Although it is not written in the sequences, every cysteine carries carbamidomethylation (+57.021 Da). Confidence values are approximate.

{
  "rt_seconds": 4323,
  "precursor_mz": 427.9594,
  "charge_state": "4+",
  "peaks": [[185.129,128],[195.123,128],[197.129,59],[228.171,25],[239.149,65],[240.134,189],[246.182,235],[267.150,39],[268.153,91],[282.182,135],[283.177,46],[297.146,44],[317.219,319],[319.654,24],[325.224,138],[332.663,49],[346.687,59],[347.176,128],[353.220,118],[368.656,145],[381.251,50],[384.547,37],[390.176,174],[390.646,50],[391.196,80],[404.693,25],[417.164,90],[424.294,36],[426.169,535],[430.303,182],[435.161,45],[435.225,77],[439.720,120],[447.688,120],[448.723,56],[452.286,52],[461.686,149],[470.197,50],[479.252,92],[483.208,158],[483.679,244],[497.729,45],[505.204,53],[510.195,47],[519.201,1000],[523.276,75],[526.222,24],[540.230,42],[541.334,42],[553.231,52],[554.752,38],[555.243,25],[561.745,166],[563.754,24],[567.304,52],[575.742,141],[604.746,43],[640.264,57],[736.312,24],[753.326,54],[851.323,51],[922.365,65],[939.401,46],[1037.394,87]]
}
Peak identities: 228.17 y2-H2O; 240.13 b3; 246.18 y2; 282.18 internal PAI; 317.22 y3; 325.22 a4; 353.22 b4; 381.25 internal PAIV; 424.29 a5; 430.30 y4; 452.29 b5; 541.33 y5-H2O; 554.75 y10-H2O²⁺; 555.24 y10-NH3²⁺; 563.75 y10²⁺; 851.32 b8; 922.37 b9; 1037.39 b10
Call: APAIVMDDADLELAVK + a calcium ion in place of two protons (+37.947 Da) (site open), probability 0.85 or another sequence or form, probability 0.15
Observed mass: 1707.808 Da

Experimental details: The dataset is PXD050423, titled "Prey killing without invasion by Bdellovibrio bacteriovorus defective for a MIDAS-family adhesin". Urea denaturation, TCEP reduction, chloroacetamide alkylation, LysC and trypsin digestion, C18 stage-tip desalting; nanoLC (C18, 120 min gradient) on Q Exactive, DDA, HCD. Recorded for this sample: organism: Escherichia coli prey with Bdellovibrio bacteriovorus predator; strain: B. bacteriovorus HD100 Δbd0875 on E. coli S17-1; material: empty bdelloplasts enriched by Percoll gradient; genotype: predator deletion of bd0875 (MIDAS adhesin). The digestion used trypsin. Instrument used: Q Exactive. Fragmentation used: HCD.